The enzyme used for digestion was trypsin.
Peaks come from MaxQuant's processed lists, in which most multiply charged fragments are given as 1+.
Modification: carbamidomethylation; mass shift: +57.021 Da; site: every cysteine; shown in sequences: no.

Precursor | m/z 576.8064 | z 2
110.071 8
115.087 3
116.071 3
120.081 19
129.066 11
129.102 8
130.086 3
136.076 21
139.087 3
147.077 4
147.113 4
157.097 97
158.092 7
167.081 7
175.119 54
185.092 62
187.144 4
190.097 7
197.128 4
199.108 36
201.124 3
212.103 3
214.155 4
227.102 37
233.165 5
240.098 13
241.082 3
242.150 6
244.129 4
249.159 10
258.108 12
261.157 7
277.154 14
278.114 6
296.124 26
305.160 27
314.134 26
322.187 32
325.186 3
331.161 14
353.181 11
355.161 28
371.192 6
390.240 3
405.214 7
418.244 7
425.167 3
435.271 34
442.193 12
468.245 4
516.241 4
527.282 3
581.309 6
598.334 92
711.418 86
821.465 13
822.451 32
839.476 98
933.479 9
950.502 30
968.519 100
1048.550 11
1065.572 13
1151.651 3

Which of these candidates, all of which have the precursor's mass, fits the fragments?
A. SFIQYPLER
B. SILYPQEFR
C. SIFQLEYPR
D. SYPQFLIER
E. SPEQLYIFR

Selected: E, SPEQLYIFR.

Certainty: 99%
Annotated peaks:
m/z 120.081: imm F
m/z 136.076: imm Y
m/z 157.097: a2
m/z 158.092: y1-NH3
m/z 167.081: b2-H2O
m/z 175.119: y1
m/z 185.092: b2
m/z 199.108: int(PE-CO)
m/z 214.155: int(QL-CO)
m/z 227.102: int(PE)
m/z 233.165: int(IF-CO)
m/z 240.098: int(EQ-H2O)
m/z 242.150: int(QL)
m/z 249.159: int(LY-CO)
m/z 258.108: int(EQ)
m/z 261.157: int(IF)
m/z 277.154: int(LY)
m/z 296.124: b3-H2O
m/z 305.160: y2-NH3
m/z 314.134: b3
m/z 322.187: y2
m/z 353.181: int(EQL-H2O)
m/z 355.161: int(PEQ)
m/z 371.192: int(EQL)
m/z 390.240: int(LYI)
m/z 405.214: int(QLY)
m/z 418.244: y3-NH3
m/z 425.167: b4-NH3
m/z 435.271: y3
m/z 442.193: b4
m/z 468.245: int(PEQL)
m/z 581.309: y4-NH3
m/z 598.334: y4
m/z 711.418: y5
m/z 822.451: y6-NH3
m/z 839.476: y6
m/z 950.502: y7-H2O
m/z 968.519: y7
m/z 1048.550: y8-NH3
m/z 1065.572: y8